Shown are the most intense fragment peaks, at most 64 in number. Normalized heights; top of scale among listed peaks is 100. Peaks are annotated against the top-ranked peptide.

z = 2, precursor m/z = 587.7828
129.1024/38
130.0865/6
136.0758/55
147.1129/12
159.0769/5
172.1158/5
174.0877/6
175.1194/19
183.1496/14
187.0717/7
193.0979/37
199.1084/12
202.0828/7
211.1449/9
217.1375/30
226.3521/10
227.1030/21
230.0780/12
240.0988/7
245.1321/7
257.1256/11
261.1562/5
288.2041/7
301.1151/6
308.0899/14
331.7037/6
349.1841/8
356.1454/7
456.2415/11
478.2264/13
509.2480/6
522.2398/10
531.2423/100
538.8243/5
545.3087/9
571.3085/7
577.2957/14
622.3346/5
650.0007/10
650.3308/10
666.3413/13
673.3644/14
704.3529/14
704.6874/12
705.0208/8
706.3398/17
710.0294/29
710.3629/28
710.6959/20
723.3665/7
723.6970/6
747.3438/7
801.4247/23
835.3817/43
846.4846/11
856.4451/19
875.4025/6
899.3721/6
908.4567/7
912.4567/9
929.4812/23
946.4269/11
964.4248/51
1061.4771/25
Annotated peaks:
  175.1194 y1
  349.1841 y3
  478.2264 y4
  577.2957 y5
  706.3398 y6
  835.3817 y7
  964.4248 y8
  1061.4771 y9
  531.2423 y9(2+)
  211.1449 b2
  522.2398 y9-H2O(2+)
  183.1496 a2
  356.1454 int(PEE)
Rank 1: LPEEEVESSR
Match probability: 0.99
Mods: none | Theoretical neutral mass: 1173.5513 Da | Precursor mass error: -0.3 ppm | Intensity explained: 33% | Protein's organism: Homo sapiens

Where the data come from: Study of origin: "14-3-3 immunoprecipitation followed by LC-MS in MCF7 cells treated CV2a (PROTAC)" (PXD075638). The material is from Homo sapiens. Recorded for this sample: strain: MCF7; material: cells; extract: pan-14-3-3 immunoprecipitation. Protease used: trypsin. Instrument: Orbitrap Exploris 480; fragmentation: HCD.